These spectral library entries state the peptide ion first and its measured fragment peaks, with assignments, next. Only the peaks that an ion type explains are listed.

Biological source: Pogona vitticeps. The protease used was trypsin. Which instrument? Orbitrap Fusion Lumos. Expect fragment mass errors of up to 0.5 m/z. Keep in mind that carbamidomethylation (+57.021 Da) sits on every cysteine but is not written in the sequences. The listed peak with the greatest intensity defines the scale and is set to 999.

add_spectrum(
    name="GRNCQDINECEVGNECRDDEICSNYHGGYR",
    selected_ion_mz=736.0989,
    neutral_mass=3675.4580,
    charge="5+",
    msms={452.34: (233, "y4"), 544.46: (226, "b9++"), 557.38: (195, "y9++"), 589.40: (306, "y5"), 678.51: (877, "y11++"), 731.40: (999, "b6"), 752.32: (283, "y6"), 767.89: (742, "y19+++"), 811.06: (491, "y20+++"), 844.39: (598, "b7"), 864.32: (715, "y21+++"), 945.22: (222, "y23+++"), 951.60: (236, "y15++"), 953.47: (378, "y8"), 958.49: (423, "b8"), 1087.46: (279, "b9"), 1101.65: (902, "y18++"), 1113.46: (388, "y9"), 1151.21: (476, "y19++"), 1215.74: (260, "y20++"), 1295.74: (220, "y21++")}
)
Match confidence: almost certain

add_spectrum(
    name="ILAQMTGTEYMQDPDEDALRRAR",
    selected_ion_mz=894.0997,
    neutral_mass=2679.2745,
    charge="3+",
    msms={199.18: (191, "a2"), 227.23: (206, "b2"), 298.26: (63, "b3"), 371.88: (71, "y6++"), 426.29: (73, "b4"), 494.01: (162, "y8++"), 599.91: (999, "y10++"), 742.61: (99, "y6"), 795.26: (75, "y20+++"), 818.96: (212, "y21+++"), 856.63: (148, "y22+++"), 859.61: (73, "y14-H2O++"), 868.64: (206, "y14++"), 888.52: (105, "precursor-H2O+++"), 933.22: (139, "y15++"), 968.45: (70, "y8-H2O"), 983.61: (225, "y16++"), 986.69: (148, "y8"), 1003.26: (166, "y17-H2O++"), 1012.24: (584, "y17++"), 1062.72: (779, "y18++"), 1119.25: (333, "y19-H2O++"), 1128.29: (724, "y19++"), 1180.65: (145, "y10-H2O"), 1192.23: (345, "y20++"), 1198.61: (301, "y10"), 1227.77: (928, "y21++"), 1275.30: (69, "y22-H2O++"), 1284.39: (109, "y22++")}
)
Match confidence: almost certain

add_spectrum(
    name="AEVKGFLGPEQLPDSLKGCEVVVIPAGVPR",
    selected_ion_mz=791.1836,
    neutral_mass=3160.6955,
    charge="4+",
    msms={298.96: (131, "y6++"), 355.64: (46, "y7++"), 514.98: (39, "b10++"), 596.66: (999, "y6"), 632.52: (42, "b6"), 635.41: (94, "b12++"), 709.62: (179, "y7"), 741.10: (40, "y14++"), 745.65: (156, "b7"), 802.66: (134, "b8"), 808.71: (195, "y8"), 887.54: (90, "y25-H2O+++"), 907.75: (119, "y9"), 947.12: (458, "y18++"), 1003.84: (64, "y19++"), 1006.80: (38, "y10"), 1028.59: (123, "b10"), 1058.81: (35, "y20-H2O++"), 1067.72: (34, "y20++"), 1069.78: (49, "b20-H2O++"), 1078.81: (303, "b20++"), 1128.38: (346, "b21++"), 1135.72: (31, "y11"), 1156.68: (205, "b11"), 1168.87: (38, "b22-H2O++"), 1177.93: (286, "b22++"), 1227.42: (195, "b23++"), 1269.73: (276, "b12"), 1283.96: (36, "b24++"), 1295.75: (28, "y12"), 1352.75: (139, "y13"), 1681.90: (57, "b16")}
)
Match confidence: almost certain

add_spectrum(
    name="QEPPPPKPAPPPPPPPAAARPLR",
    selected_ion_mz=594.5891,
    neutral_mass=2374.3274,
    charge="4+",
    msms={523.36: (261, "y4-H2O or y10++"), 541.49: (238, "y4"), 571.72: (595, "y11++"), 590.12: (785, "precursor-H2O++++"), 620.50: (393, "y12++"), 642.29: (999, "y19+++"), 668.99: (411, "y13++"), 674.62: (708, "y20+++"), 717.64: (444, "y14++"), 925.53: (277, "b9-NH3"), 962.71: (176, "y19++"), 1045.60: (193, "y10")}
)
Match confidence: almost certain

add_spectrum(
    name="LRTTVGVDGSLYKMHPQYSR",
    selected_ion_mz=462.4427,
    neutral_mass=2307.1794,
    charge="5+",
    msms={175.18: (98, "y1"), 325.92: (457, "y5++"), 394.40: (106, "y6++"), 425.31: (154, "y3"), 444.32: (278, "a4"), 454.26: (329, "b4-H2O"), 459.86: (250, "y7++"), 472.43: (987, "b4"), 473.30: (143, "b4 M+1"), 489.94: (412, "y12+++"), 523.99: (215, "y8++"), 528.25: (869, "y13+++"), 553.42: (162, "y4 or b5-H2O"), 571.50: (181, "b5"), 580.25: (390, "y15+++"), 605.56: (437, "y9++"), 628.44: (334, "b6"), 650.40: (636, "y5"), 662.06: (282, "y10++"), 705.47: (174, "y11++"), 734.11: (394, "y12++"), 787.43: (259, "y6"), 791.63: (999, "y13++"), 918.44: (290, "y7"), 1046.54: (145, "y8")}
)
Match confidence: almost certain